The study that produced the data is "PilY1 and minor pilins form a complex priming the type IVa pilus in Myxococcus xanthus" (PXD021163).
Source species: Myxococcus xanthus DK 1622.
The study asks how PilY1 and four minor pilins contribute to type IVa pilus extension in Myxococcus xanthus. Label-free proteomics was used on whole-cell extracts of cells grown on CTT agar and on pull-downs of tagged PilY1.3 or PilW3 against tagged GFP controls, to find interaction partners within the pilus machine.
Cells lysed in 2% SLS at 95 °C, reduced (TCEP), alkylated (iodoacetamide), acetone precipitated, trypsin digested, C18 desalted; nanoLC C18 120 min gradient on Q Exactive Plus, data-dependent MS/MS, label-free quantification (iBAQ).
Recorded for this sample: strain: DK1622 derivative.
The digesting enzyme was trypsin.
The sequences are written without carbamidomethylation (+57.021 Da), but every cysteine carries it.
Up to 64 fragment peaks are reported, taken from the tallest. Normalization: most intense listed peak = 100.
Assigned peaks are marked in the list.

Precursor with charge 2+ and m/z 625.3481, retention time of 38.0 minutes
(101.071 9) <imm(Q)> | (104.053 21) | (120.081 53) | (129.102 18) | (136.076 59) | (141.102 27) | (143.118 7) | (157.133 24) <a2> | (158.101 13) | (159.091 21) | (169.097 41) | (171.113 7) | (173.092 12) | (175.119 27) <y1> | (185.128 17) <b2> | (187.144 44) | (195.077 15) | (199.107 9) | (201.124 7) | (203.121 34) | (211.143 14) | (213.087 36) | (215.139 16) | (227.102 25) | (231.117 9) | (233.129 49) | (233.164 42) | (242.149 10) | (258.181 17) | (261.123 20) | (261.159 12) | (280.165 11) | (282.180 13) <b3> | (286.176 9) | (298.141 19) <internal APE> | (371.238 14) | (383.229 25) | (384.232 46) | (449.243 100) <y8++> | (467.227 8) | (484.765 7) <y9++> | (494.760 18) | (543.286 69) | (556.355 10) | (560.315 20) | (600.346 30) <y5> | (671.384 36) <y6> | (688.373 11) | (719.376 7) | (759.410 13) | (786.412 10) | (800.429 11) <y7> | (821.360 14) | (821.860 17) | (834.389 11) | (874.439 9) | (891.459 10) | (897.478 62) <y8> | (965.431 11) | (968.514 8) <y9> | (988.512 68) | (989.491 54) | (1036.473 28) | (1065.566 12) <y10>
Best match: ALPAPEAPTVQR
How sure: 99%
Error: -0.8 ppm; Intensity explained: 25%; Bond coverage: 7 of 11; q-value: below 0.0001; Protein's organism: Myxococcus xanthus; Measured neutral mass: 1248.682 Da
Apparently also in the isolation window: TIAMDSTEGLGR [z=2] - b2 215.14, b3 286.18, y8 834.39, y9 965.43, y10 1036.47